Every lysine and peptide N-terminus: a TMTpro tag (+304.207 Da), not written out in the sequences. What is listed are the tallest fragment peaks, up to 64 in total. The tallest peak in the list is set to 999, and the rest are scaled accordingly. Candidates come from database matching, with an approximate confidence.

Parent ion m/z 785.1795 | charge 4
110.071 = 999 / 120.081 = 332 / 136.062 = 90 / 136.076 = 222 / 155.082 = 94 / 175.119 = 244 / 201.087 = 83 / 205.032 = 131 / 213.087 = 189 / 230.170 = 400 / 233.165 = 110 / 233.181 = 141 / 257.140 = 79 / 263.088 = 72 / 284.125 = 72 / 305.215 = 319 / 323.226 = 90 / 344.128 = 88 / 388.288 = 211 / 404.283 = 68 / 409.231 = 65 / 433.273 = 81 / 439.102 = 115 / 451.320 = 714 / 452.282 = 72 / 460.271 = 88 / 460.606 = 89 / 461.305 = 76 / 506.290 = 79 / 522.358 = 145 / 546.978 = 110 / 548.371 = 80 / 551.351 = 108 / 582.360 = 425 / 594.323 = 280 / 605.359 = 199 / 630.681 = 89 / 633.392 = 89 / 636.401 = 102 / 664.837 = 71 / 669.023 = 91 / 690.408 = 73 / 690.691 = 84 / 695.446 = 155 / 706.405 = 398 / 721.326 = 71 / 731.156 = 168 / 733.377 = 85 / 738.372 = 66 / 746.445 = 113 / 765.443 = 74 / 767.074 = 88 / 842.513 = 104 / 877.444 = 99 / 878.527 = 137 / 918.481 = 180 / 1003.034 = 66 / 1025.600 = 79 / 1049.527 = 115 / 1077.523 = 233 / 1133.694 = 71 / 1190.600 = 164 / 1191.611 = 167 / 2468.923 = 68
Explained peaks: imm(H) at 110.071, imm(F) at 120.081, intact tag at 305.215, b4 2+ at 409.231, y1 at 451.320, b1 at 452.282, b6 3+ at 460.271, b6 3+ isotope at 460.606, b8 3+ at 546.978, b2 at 551.351, y2 at 582.360, y3 at 695.446, b7 2+ at 746.445, y4 at 842.513
Match: FVHEKEIM(+15.99)AEDDQVFLMK
Est. probability: 0.99
Modified residues: oxidation on M8; Elemental formula: C123[13C]21H228N26[15N]6O40S2; Calculated mass: 3136.6759 Da; Precursor mass error: +4.1 ppm; Explained intensity: 37%; Bonds covered: 10 of 17; Protein: Cytoplasmic dynein 1 light intermediate chain 1 (DYNC1LI1, Q9Y6G9); Location: 361-378; Neutral mass: 3136.689 Da; Order taken from the database: H3-E4, K5-E6, A9-V14

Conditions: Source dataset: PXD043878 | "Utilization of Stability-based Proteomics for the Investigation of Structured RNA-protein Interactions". The material is from Homo sapiens. Sample details: strain: LNCaP; material: nuclear lysate. Enzyme: trypsin. Peptides were fragmented with HCD and the spectra were recorded on Orbitrap Exploris 480.